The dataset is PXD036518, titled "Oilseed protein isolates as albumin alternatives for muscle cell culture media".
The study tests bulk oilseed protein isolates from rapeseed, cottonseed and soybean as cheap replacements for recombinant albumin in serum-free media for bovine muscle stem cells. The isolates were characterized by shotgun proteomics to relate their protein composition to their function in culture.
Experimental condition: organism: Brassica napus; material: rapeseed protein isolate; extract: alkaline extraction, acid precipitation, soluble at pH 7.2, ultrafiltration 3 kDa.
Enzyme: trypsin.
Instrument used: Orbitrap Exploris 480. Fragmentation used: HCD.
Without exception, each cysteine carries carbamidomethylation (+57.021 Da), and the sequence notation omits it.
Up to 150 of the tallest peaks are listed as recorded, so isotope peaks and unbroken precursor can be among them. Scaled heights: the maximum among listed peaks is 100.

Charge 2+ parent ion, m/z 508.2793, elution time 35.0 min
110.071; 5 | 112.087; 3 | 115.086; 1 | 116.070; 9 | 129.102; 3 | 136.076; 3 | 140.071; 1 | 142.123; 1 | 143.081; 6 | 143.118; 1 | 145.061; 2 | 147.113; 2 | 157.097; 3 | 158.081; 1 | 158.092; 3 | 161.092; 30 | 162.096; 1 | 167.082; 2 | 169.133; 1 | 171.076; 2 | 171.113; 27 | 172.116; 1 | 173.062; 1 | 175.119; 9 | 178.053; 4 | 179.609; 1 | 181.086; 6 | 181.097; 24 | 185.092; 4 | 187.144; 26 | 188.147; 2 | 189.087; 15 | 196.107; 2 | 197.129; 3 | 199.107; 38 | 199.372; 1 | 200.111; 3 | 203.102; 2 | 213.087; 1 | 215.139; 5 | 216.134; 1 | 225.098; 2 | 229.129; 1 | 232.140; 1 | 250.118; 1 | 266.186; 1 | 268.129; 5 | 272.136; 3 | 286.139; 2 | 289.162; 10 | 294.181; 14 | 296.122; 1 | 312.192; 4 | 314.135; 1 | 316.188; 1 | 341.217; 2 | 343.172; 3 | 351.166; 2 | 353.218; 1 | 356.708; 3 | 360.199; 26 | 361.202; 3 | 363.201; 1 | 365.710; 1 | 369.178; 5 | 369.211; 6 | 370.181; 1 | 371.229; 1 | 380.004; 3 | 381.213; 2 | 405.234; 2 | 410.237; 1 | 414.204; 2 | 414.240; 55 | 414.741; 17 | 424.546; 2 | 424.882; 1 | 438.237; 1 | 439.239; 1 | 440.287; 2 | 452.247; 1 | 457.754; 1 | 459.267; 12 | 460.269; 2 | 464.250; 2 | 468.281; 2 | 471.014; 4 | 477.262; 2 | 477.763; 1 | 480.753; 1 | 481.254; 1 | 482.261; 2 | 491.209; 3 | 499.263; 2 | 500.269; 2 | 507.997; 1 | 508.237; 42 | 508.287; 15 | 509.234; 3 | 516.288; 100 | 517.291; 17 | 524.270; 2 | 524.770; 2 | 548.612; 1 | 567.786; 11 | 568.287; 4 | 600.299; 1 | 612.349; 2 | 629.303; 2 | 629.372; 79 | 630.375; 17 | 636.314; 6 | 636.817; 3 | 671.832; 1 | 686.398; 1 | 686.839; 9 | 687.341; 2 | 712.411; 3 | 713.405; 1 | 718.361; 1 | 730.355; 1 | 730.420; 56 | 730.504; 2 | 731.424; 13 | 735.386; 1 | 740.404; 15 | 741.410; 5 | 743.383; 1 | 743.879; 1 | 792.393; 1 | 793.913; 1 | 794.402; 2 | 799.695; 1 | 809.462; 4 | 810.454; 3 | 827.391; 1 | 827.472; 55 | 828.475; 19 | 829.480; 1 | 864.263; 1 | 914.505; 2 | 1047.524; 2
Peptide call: TSPTLGVAGGR
Match confidence: 99%
Precursor error: -1.7 ppm
Backbone bonds with an ion: 10 of 10
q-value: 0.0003
Neutral mass: 1014.544 Da
Order taken from the database: none
Explained peaks: 175.119 [y1], 232.140 [y2], 289.162 [y3], 360.199 [y4], 459.267 [y5], 516.288 [y6], 629.372 [y7], 730.420 [y8], 365.710 [y8^2], 827.472 [y9], 414.240 [y9^2], 914.505 [y10], 457.754 [y10^2], 189.087 [b2], 286.139 [b3], 158.092 [y1-NH3], 272.136 [y3-NH3], 343.172 [y4-NH3], 499.263 [y6-NH3], 612.349 [y7-NH3], 712.411 [y8-H2O], 356.708 [y8-H2O^2], 809.462 [y9-H2O], 405.234 [y9-H2O^2], 171.076 [b2-H2O], 268.129 [b3-H2O], 369.178 [b4-H2O], 482.261 [b5-H2O], 161.092 [a2], 129.102 [internal GV-CO], 143.118 [internal LG-CO], 157.097 [internal GV], 167.082 [internal SP-H2O], 171.113 [internal LG], 181.097 [internal PT-H2O], 185.092 [internal SP], 187.144 [internal TL-CO], 197.129 [internal TL-H2O], 199.107 [internal PT], 215.139 [internal TL], 294.181 [internal PTL-H2O], 312.192 [internal PTL], 341.217 [internal LGVA], 369.211 [internal PTLG], 371.229 [internal TLGV], 468.281 [internal PTLGV], 112.087 [imm. R-NH3], 162.096 [a2 isotope], 172.116 [internal LG isotope], 188.147 [internal TL-CO isotope], 200.111 [internal PT isotope], 361.202 [y4 isotope], 370.181 [b4-H2O isotope], 414.741 [y9^2 isotope], 460.269 [y5 isotope], 517.291 [y6 isotope], 630.375 [y7 isotope], 731.424 [y8 isotope], 828.475 [y9 isotope], 829.480 [y9 2nd isotope]